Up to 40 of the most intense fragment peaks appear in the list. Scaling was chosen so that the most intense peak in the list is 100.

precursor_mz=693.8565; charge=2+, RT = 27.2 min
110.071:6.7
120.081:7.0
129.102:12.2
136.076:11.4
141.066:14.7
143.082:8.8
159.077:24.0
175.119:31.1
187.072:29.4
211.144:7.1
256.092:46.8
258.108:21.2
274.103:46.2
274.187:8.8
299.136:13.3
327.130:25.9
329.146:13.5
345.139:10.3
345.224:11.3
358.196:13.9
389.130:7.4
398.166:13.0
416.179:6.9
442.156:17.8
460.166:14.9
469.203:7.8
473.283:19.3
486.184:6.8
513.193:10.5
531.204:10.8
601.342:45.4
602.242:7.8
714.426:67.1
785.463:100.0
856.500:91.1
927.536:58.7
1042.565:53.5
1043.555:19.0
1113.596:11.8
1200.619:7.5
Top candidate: ADSADAAALQQAVR
Match confidence: firm
Formula: C56H95N19O22
Monoisotopic mass: 1385.6899 Da
Precursor mass error: +6.2 ppm
Cleavages seen: 12 of 13
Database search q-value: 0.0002
Neutral mass: 1385.698 Da
Order taken from the database: A1-D2
Peak annotations: 785.463 -> y7, 856.500 -> y8, 714.426 -> y6, 927.536 -> y9, 1042.565 -> y10, 256.092 -> b3-H2O, 274.103 -> b3, 601.342 -> y5, 175.119 -> y1, 187.072 -> b2, 327.130 -> b4-H2O, 159.077 -> a2, 258.108 -> int ADA, 473.283 -> y4, 442.156 -> b5-H2O, 460.166 -> b5, 329.146 -> int ADAA, 1113.596 -> y11, 345.224 -> y3, 531.204 -> b6, 513.193 -> b6-H2O, 345.139 -> b4, 143.082 -> int AA, 274.187 -> y2, 602.242 -> b7, 389.130 -> int DSAD

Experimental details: Proteins were digested with trypsin. MS/MS on Q Exactive, fragmentation by HCD.